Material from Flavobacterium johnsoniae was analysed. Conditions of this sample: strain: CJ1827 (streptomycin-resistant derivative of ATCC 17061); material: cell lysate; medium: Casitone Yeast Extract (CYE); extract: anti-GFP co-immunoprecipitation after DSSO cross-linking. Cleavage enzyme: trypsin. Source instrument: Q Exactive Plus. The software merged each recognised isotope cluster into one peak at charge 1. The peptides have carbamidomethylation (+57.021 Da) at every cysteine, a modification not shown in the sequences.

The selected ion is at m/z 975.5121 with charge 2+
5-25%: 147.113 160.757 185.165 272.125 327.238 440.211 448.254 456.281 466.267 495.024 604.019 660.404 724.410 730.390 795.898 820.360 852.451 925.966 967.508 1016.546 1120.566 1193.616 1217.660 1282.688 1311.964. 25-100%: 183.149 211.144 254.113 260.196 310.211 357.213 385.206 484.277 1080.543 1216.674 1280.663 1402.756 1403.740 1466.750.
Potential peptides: {"SSPIVWSINNQGM[+15.9949]FILK": 0.99}
Modifications: oxidation on M13
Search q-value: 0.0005
Order not fixed by the main ion series: S1-P3, G12-I15
Interpreted peaks:
ion	m/z
y1	147.11
internal-PI-CO	183.15
internal-PI	211.14
b3-H2O	254.11
y2	260.20
b3	272.13
internal-PIV	310.21
a4	357.21
b4	385.21
a5	456.28
b5-H2O	466.27
b5	484.28
y6-CH4SO	660.40
y6	724.41
y7	852.45
y9-CH4SO	1016.55
y9	1080.54
y10	1193.62
y11-CH4SO	1216.67
y11	1280.66
y12	1466.75